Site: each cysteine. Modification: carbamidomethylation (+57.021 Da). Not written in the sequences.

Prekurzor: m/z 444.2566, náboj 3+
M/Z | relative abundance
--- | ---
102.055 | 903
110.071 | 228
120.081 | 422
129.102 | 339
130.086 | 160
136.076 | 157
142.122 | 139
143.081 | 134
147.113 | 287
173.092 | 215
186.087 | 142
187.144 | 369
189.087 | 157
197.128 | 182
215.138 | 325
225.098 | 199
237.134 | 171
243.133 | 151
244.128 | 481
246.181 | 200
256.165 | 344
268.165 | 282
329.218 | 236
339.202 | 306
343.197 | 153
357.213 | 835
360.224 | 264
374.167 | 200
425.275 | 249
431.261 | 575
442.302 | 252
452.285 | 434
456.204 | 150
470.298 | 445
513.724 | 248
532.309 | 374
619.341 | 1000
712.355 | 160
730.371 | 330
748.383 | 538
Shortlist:
#1 LTAALLESTANVK [0.99]
PTMs: none | Molecular formula: C58H103N15O20 | Theoretical neutral mass: 1329.7504 Da | Mass error: -1.8 ppm | Explained intensity: 83% | Bonds covered: 10 of 12 | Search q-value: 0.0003 | Source protein: Homer protein homolog 1 (HOMER1, Q86YM7) | Species: Homo sapiens | Precursor neutral mass: 1329.748 Da | Order not fixed by the main ion series: L1-T2
Annotated peaks: {"102.055": "immonium E", "129.102": "y_1-H2O", "130.086": "y_1-NH3", "143.081": "internal AA", "147.113": "y_1", "173.092": "internal TA", "186.087": "internal AN", "187.144": "a_2", "189.087": "internal ST", "197.128": "b_2-H2O", "215.138": "b_2", "243.133": "internal LE", "244.128": "internal TAA", "246.181": "y_2", "256.165": "internal AAL", "268.165": "b_3-H2O", "329.218": "a_4", "339.202": "b_4-H2O", "343.197": "y_3-NH3", "357.213": "b_4", "360.224": "y_3", "374.167": "internal STAN", "431.261": "y_4", "442.302": "a_5", "452.285": "b_5-H2O", "470.298": "b_5", "532.309": "y_5", "619.341": "y_6", "730.371": "y_7-H2O", "748.383": "y_7"}

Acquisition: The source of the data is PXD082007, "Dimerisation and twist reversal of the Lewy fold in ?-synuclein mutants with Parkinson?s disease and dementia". The sample derives from Homo sapiens. Digestion enzyme: trypsin. The method of fragmentation was HCD.